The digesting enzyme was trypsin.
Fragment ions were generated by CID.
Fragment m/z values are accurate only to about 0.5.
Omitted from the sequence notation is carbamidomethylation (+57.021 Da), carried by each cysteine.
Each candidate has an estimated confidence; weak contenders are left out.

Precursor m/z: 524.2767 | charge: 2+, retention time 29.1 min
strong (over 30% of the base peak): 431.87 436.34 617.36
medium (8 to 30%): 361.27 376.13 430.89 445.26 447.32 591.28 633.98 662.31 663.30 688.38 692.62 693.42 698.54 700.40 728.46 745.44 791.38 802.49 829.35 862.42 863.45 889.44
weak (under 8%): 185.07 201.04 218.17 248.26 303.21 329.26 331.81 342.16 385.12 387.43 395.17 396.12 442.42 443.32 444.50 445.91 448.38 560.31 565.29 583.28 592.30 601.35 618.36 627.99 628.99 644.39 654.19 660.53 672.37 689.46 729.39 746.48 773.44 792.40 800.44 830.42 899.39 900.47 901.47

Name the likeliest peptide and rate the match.
ASSGGAGLAQTK
Assignment confidence: very strong, 99%
Also possible: none

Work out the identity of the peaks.
y10-H2O++ = 436.34, y6 = 617.36, y4 = 447.32, y10++ = 445.26, y9 = 802.49, y10 = 889.44, y8 = 745.44, y7 = 688.38, y8-NH3 = 728.46, y3 = 376.13, y5 = 560.31, b4 = 303.21, b11 = 901.47, b10 = 800.44, y8 13C = 746.48, y6 13C = 618.36, b8-H2O = 583.28, y2 = 248.26, b9 = 672.37, b8 = 601.35, y4 13C = 448.38, a3 = 218.17, y7 13C = 689.46, y8-NH3 13C = 729.39, b5-H2O = 342.16

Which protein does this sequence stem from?
Subtilisin like serine protease (Bd2545, Q6MK66, Bdellovibrio bacteriovorus), residues 38 to 49.

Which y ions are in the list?
y2, y3, y4, y5, y6, y7, y8, y9 and y10.